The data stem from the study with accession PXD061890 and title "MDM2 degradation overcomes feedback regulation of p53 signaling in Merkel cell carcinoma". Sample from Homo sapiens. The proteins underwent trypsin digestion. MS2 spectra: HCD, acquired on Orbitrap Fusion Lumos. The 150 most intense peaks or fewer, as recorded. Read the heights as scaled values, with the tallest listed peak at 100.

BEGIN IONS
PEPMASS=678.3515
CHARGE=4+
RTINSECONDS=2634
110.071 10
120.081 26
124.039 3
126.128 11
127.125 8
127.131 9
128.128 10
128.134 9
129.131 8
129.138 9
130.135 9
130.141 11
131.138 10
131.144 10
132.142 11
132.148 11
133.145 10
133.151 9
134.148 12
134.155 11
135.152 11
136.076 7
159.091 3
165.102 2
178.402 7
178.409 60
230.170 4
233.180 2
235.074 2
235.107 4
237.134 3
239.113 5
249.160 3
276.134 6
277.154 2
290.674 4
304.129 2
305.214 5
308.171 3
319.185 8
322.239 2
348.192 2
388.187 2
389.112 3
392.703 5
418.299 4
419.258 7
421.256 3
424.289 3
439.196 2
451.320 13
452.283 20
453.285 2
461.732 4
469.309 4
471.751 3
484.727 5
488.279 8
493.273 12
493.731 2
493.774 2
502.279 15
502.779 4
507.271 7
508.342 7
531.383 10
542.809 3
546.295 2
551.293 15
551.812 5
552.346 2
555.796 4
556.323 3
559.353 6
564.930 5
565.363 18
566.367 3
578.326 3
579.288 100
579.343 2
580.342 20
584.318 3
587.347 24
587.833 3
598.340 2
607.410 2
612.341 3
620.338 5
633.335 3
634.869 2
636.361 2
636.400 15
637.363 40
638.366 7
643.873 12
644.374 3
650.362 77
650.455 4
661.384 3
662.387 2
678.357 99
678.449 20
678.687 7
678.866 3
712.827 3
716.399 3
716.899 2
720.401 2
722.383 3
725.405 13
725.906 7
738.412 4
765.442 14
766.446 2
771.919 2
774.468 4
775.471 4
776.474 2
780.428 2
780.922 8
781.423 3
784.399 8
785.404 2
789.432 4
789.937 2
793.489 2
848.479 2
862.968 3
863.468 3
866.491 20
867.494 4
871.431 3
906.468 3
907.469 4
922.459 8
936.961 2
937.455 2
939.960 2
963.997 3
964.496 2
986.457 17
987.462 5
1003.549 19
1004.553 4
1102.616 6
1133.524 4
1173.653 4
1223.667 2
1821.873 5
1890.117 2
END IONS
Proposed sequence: (+304.21)-FQGM(+15.99)SDFQYLAVHTEAGGK(+304.21)
Estimated confidence: 0.99
Competing matches: nothing close
Chemical formula: C109[13C]14H186N26[15N]4O36S
Theoretical neutral mass: 2709.3718 Da
Precursor error: +1.9 ppm
Share of listed intensity explained: 52%
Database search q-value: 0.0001
Source protein: General transcription factor 3C polypeptide 5 (GTF3C5, Q9Y5Q8)
Stretches of unproven order: none
Assigned peaks:
* 110.071 = Imm-H
* 120.081 = Imm-F
* 126.128 = reporter
* 127.125 = reporter
* 127.131 = reporter
* 128.128 = reporter
* 128.134 = reporter
* 129.131 = reporter
* 129.138 = reporter
* 130.135 = reporter
* 130.141 = reporter
* 131.138 = reporter
* 131.144 = reporter
* 132.142 = reporter
* 132.148 = reporter
* 133.145 = reporter
* 133.151 = reporter
* 134.148 = reporter
* 134.155 = reporter
* 135.152 = reporter
* 136.076 = Imm-Y
* 235.074 = M(+15.99)S internal
* 237.134 = VH internal
* 239.113 = HT internal
* 249.160 = YL-CO internal
* 276.134 = FQ internal
* 277.154 = YL internal
* 305.214 = cleaved tag
* 308.171 = AVH internal
* 348.192 = YLA internal
* 421.256 = LAVH internal
* 424.289 = a1
* 439.196 = FQY internal
* 451.320 = y1
* 452.283 = b1
* 453.285 = b1 iso1
* 493.273 = y7-H2O++
* 493.774 = y7-H2O++ iso1
* 502.279 = y7++
* 502.779 = y7++ iso1
* 508.342 = y2
* 542.809 = y8-H2O++
* 551.812 = y8++
* 552.346 = a2
* 565.363 = y3
* 566.367 = y3 iso1
* 578.326 = y9-H2O++
* 580.342 = b2
* 620.338 = b3-NH3
* 634.869 = y10-H2O++
* 636.400 = y4
* 637.363 = b3
* 638.366 = b3 iso1
* 643.873 = y10++
* 644.374 = y10++ iso1
* 716.399 = y11-H2O++
* 716.899 = y11-H2O++ iso1
* 720.401 = b4-CH4SO
* 725.405 = y11++
* 725.906 = y11++ iso1
* 765.442 = y5
* 766.446 = y5 iso1
* 780.428 = y12-H2O++
* 780.922 = y12-NH3++
* 781.423 = y12-NH3++ iso1
* 784.399 = b4
* 785.404 = b4 iso1
* 789.432 = y12++
* 789.937 = y12++ iso1
* 848.479 = y6-H2O
* 862.968 = y13++
* 863.468 = y13++ iso1
* 866.491 = y6
* 867.494 = y6 iso1
* 871.431 = b5
* 922.459 = b6-CH4SO
* 963.997 = y15++
* 964.496 = y15++ iso1
* 986.457 = b6
* 987.462 = b6 iso1
* 1003.549 = y7
* 1004.553 = y7 iso1
* 1102.616 = y8
* 1133.524 = b7
* 1173.653 = y9